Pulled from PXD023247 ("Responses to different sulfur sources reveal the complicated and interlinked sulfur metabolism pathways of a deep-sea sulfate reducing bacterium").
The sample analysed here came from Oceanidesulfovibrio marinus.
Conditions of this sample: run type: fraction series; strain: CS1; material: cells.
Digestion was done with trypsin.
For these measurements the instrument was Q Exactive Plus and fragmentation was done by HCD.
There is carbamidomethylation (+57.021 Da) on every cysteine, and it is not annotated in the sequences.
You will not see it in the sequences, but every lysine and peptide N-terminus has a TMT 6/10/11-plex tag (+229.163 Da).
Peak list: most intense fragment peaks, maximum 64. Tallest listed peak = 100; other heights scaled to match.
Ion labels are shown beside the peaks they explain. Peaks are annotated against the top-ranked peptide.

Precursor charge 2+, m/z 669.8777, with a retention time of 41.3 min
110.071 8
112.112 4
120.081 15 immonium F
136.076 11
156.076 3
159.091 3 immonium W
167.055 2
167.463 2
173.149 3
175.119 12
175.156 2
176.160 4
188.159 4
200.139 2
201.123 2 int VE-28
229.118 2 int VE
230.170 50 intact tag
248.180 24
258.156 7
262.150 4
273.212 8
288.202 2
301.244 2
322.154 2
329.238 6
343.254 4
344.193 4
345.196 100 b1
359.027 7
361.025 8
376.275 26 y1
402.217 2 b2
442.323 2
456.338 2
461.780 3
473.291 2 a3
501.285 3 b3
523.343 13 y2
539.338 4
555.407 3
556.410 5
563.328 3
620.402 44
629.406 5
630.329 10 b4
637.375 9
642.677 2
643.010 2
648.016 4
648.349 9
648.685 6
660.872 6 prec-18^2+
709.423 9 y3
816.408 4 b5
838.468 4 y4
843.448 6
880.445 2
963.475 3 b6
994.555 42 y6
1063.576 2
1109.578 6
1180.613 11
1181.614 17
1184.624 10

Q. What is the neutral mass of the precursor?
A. 1337.741 Da, i.e. (m/z − 1.00728) × 2.

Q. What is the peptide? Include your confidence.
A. N[+0.9840]GVEWFK
Confidence in the match: 99%

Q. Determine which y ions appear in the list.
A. y1, y2, y3, y4 and y6.

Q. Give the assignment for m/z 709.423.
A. The signal at m/z 709.423 corresponds to y3, namely the last 3 residues (WFK), charge 1+.

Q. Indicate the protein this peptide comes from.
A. NADH-quinone oxidoreductase subunit F (DQK91_11055, A0A6P1ZG62), residues 222 to 228.